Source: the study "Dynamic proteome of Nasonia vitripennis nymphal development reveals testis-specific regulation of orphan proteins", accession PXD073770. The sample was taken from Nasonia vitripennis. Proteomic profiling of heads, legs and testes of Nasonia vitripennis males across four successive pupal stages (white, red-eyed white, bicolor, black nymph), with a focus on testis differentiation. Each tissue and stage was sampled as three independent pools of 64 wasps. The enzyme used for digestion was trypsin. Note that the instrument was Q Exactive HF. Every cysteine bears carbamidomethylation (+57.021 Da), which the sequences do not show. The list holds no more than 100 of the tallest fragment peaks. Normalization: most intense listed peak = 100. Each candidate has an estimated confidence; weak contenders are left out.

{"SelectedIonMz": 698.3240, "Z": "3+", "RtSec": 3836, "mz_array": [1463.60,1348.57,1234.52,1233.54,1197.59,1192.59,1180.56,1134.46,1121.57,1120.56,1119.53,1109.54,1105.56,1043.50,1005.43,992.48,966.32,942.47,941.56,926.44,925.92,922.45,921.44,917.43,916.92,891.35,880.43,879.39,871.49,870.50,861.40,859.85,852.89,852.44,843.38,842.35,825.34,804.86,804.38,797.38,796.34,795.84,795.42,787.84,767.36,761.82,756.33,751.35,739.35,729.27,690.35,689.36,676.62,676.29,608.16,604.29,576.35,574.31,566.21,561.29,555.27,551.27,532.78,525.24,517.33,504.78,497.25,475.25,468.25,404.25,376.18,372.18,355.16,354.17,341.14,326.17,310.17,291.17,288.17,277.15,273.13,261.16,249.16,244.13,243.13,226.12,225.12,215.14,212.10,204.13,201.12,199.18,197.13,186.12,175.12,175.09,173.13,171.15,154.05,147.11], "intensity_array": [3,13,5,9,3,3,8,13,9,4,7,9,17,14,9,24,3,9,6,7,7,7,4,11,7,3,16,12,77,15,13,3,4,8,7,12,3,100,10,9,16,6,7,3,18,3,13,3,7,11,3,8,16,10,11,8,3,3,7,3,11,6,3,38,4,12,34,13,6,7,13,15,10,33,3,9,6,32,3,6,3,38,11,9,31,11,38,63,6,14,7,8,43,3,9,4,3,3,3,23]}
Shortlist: {"ELELPNGCHYLYEVDNK": "99%"}
Modified residues: only the fixed ones | Molecular formula: C92H137N23O31S | Monoisotopic mass: 2091.9572 Da | Matched intensity: 43% | Bonds covered: 13 of 16 | Measured neutral mass: 2091.950 Da | Residues the ladder does not order: E1-L2, N6-C8
Matched peaks: y13(2+) = 804.86, a2 = 215.14, y2 = 261.16, b2-18 = 225.12, b3-18 = 354.17, b2 = 243.13, y1 = 147.11, y6 = 767.36, y13-17(2+) = 796.34, y7 = 880.43, b3 = 372.18, y8 = 1043.50, y14(2+) = 861.40, y4 = 475.25, y3 = 376.18, y12(2+) = 756.33, internal YL-28 = 249.16, y2-17 = 244.13, y5 = 604.29, y9 = 1180.56, y15(2+) = 925.92, internal PNGCH = 566.21, b15(2+) = 916.92, y13-18(2+) = 795.84, internal PN = 212.10, internal YL = 277.15, y14-17(2+) = 852.89